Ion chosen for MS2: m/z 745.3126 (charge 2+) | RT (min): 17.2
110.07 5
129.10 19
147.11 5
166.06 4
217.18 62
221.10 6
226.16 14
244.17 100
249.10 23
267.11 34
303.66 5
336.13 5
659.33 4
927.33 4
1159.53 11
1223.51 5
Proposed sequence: EHSEM(+15.99)SNNVSDPK [good]
Mods: oxidation on M5
Calculated monoisotopic mass: 1488.6151 Da
Precursor mass error: -3.0 ppm
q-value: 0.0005
Organism: Homo sapiens
Stretches of unproven order: E1-H2, S3-N7, N8-D11
Peak identities: 110.07 -> imm H | 129.10 -> y1-18 | 147.11 -> y1 | 226.16 -> y2-18 | 244.17 -> y2 | 249.10 -> b2-18 | 267.11 -> b2 | 336.13 -> b3-18 | 659.33 -> y6 | 927.33 -> b8-18 | 1159.53 -> y11-64

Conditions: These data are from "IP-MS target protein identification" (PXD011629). Conditions of this sample: material: SDS-PAGE gel band of immunoprecipitate; treatment: immunoprecipitation with monoclonal antibody; extract: antibody pull-down, in-gel digest. The peptides result from digestion with trypsin. Fragmented using HCD.